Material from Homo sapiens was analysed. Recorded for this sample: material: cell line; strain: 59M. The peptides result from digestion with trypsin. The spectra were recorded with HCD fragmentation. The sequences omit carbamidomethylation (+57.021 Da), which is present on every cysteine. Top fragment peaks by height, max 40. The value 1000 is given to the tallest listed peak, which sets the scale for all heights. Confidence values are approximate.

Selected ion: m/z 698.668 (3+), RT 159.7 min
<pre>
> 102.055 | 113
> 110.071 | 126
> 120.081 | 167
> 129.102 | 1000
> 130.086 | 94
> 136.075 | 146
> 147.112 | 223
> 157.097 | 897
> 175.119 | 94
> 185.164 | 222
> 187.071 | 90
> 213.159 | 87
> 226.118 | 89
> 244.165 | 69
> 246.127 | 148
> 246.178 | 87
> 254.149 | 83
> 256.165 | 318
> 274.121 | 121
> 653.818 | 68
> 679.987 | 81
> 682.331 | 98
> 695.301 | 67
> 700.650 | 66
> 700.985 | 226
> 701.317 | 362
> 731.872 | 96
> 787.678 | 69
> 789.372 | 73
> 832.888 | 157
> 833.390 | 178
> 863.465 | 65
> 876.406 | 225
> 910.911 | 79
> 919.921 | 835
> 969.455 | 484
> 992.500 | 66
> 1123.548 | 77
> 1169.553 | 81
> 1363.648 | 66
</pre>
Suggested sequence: [+43.0058]-IVSSSDVGHDEYSTQSLVK
Estimated confidence: 0.99
Runners-up: none
Modified residues: carbamylation on the N-terminus | Matched intensity: 74% | Backbone bonds with an ion: 10 of 18 | Organism: Homo sapiens | Neutral mass: 2092.982 Da | Stretches of unproven order: D6-V7, D10-L17
Identified fragments:
- E immonium, 102.055
- H immonium, 110.071
- a1, 129.102
- y1-NH3, 130.086
- Y immonium, 136.075
- y1, 147.112
- b1, 157.097
- internal LV-CO, 185.164
- internal LV, 213.159
- y2, 246.178
- b2, 256.165
- y11(2+), 653.818
- y12(2+), 682.331
- y14(2+), 789.372
- y15(2+), 832.888
- y15(2+) M+1, 833.390
- y16(2+), 876.406
- y17-H2O(2+), 910.911
- y17(2+), 919.921
- y18(2+), 969.455
- y10, 1169.553
- y12, 1363.648